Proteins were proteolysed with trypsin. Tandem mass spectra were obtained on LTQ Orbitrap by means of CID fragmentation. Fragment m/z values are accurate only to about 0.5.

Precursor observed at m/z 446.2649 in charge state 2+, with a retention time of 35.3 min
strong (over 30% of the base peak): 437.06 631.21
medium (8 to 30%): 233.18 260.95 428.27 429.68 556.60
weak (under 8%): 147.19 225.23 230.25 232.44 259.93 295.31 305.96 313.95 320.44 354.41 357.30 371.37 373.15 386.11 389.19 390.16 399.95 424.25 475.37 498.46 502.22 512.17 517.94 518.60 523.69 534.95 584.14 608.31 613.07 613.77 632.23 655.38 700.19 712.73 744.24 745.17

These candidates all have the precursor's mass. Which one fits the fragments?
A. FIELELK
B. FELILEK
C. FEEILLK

Answer: A (FIELELK).

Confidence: very strong, 99%
Peaks accounted for: 259.93 is y2, 389.19 is y3, 502.22 is y4, 631.21 is y5, 744.24 is y6, 260.95 is b2, 390.16 is b3, 613.07 is y5-18, 233.18 is a2, 437.06 is precursor-18^2+